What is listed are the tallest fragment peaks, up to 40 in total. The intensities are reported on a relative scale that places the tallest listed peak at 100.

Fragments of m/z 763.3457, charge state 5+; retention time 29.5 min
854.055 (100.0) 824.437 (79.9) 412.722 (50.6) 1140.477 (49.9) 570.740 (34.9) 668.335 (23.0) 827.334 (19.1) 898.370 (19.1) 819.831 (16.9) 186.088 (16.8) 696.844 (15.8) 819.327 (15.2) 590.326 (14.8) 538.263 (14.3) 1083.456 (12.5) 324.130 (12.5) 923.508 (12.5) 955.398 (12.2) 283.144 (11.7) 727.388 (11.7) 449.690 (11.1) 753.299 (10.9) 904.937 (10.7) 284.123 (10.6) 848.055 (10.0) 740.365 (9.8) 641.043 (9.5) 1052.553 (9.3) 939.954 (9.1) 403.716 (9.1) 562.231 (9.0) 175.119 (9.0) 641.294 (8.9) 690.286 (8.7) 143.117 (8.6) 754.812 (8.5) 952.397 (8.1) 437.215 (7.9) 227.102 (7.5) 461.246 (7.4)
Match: DAHLTC(cam)EAGQGIPEGTC(cam)HAAQESGPGEEVPHSKAER
How sure: high
Lower-ranked matches: none found
Mods: carbamidomethylation on C6 and carbamidomethylation on C17 | Molecular formula: C155H242N50O59S2 | Error: +0.2 ppm | Matched intensity: 81% | Protein match: KN motif and ankyrin repeat domain-containing protein 4 (KANK4, Q5T7N3) | Location: 709-744 | Species: Homo sapiens | Measured neutral mass: 3811.692 Da | Order taken from the database: D1-H3, C6-E7, P13-H18, A19-E22, P25-E27, S32-E35
Fragment ions:
854.055 (100.0)(y24^3) 824.437 (79.9)(y7) 412.722 (50.6)(y7^2) 1140.477 (49.9)(b11) 570.740 (34.9)(b11^2) 668.335 (23.0)(y12^2) 827.334 (19.1)(b7) 898.370 (19.1)(b8) 819.831 (16.9)(unknown) 186.088 (16.8)(internal GQ) 696.844 (15.8)(y13^2) 819.327 (15.2)(unknown) 590.326 (14.8)(y5) 538.263 (14.3)(b5) 1083.456 (12.5)(b10) 324.130 (12.5)(b3) 923.508 (12.5)(y8) 955.398 (12.2)(b9) 283.144 (11.7)(unknown) 727.388 (11.7)(y6) 449.690 (11.1)(b8^2) 753.299 (10.9)(unknown) 904.937 (10.7)(unknown) 284.123 (10.6)(internal PEG) 848.055 (10.0)(unknown) 740.365 (9.8)(y14^2) 641.043 (9.5)(unknown) 1052.553 (9.3)(y9) 939.954 (9.1)(y18^2) 403.716 (9.1)(y7-18^2) 562.231 (9.0)(b11-17^2) 175.119 (9.0)(y1) 641.294 (8.9)(unknown) 690.286 (8.7)(unknown) 143.117 (8.6)(unknown) 754.812 (8.5)(unknown) 952.397 (8.1)(unknown) 437.215 (7.9)(b4) 227.102 (7.5)(internal PE) 461.246 (7.4)(unknown)

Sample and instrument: The sample analysed here came from Homo sapiens. Peptides were generated by digestion with trypsin. MS2 fragmentation method: HCD.